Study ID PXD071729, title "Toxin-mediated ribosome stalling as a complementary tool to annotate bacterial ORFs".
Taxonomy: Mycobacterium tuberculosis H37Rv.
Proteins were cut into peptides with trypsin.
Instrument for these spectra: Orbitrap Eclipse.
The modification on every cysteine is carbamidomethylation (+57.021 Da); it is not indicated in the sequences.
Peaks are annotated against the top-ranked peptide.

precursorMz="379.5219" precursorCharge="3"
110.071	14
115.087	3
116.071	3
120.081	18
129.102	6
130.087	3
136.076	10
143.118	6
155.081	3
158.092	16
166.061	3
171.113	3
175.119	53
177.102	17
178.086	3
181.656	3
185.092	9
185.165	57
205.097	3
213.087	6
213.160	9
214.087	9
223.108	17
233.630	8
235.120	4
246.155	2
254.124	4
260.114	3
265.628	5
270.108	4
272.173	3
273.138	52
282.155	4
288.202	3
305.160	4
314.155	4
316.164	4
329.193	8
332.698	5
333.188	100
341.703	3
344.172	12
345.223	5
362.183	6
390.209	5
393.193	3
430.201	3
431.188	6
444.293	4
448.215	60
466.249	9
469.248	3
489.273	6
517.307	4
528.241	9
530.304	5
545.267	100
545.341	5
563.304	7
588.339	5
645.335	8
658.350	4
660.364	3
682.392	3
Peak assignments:
175.119 → y1 +R
246.155 → y2 +A
345.223 → y3 +V
444.293 → y4 +V
545.341 → y5 +T
682.392 → y6 +H
341.703 → y6^2
158.092 → y1-17
332.698 → y6-18^2
333.188 → y6-17^2
223.108 → a2
110.071 → Imm-H
136.076 → Imm-Y
Interpretation: SYGM(ox)HTVVAR
Estimated probability: 99%
Competing matches: none in contention
Calculated mass: 1135.5444 Da | Explained intensity: 31% | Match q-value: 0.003 | Source protein: Possible GDP-mannose 4,6-dehydratase Gca (GDP-D-mannose dehydratase) (gca, O53634) | Organism: Mycobacterium tuberculosis | Neutral mass: 1135.544 Da